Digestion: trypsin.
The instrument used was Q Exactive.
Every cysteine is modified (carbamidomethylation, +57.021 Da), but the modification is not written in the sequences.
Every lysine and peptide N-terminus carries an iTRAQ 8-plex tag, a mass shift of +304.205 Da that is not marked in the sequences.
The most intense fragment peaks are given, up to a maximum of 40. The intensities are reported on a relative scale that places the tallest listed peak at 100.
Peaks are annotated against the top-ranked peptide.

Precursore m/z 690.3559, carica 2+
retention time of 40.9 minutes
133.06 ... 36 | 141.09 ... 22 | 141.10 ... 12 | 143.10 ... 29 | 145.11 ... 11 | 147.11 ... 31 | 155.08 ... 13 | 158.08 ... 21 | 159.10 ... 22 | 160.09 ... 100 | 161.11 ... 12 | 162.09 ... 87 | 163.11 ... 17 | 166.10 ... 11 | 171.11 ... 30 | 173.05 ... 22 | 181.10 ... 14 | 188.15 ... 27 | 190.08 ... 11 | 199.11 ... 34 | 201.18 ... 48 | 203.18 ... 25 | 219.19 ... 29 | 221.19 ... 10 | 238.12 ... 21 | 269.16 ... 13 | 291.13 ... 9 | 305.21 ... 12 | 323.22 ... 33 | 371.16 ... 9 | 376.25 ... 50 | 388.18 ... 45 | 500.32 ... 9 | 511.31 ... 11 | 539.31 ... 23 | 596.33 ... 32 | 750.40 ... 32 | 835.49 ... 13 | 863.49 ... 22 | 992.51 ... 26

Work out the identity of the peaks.
133.06 (y1), 190.08 (y2), 291.13 (y3), 388.18 (y4), 376.25 (b1), 539.31 (b2), 596.33 (b3), 750.40 (b5), 863.49 (b6), 173.05 (y2-NH3), 371.16 (y4-NH3), 511.31 (a2), 835.49 (a6), 305.21 (intact tag)

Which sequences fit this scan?
AYGPGIEPTGN
Match confidence: high

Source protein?
Filamin-A (FLNA, P21333), residues 286 to 296.

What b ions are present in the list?
b1, b2, b3, b5 and b6.

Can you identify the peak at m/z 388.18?
The m/z 388.18 peak is y4, meaning the last 4 residues (PTGN), charge 1+.